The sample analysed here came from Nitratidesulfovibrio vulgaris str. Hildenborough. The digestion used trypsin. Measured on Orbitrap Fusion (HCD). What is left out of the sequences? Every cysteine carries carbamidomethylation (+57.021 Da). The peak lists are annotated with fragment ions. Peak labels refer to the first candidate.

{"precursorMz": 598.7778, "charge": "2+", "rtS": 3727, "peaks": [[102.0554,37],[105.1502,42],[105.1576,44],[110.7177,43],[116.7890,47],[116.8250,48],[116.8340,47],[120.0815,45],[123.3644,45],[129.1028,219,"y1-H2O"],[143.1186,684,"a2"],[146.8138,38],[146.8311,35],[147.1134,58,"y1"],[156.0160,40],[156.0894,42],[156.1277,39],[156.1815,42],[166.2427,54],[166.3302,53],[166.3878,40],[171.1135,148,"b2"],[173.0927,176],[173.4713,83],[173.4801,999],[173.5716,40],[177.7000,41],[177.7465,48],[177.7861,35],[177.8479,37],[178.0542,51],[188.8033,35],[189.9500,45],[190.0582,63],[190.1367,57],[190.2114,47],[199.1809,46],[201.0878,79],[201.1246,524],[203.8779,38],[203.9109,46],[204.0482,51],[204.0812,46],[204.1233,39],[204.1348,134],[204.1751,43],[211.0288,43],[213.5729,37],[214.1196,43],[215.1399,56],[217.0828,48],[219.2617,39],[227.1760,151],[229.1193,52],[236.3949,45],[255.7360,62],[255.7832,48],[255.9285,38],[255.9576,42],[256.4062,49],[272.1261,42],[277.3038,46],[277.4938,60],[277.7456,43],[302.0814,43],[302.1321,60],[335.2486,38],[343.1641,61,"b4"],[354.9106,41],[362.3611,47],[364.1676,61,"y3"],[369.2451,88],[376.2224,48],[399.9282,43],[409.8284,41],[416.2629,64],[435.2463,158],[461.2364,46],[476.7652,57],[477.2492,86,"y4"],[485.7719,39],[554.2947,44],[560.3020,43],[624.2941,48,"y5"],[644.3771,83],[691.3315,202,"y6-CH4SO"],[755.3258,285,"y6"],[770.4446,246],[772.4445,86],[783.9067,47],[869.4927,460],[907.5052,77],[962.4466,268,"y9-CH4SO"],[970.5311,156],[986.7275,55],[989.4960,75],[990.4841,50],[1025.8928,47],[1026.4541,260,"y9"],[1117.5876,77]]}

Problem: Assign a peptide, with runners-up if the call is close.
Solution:
  GIDGVMM[+15.9949]LGCK	highly likely, 85%
  GIDGVM[+15.9949]MLGCK	less likely, 10%
Looks chimeric with: ILTPQIDGLAR (2+, m/z 598.85): 227.18 is b2, 416.26 is y4, 644.38 is y6, 869.49 is y8, 970.53 is y9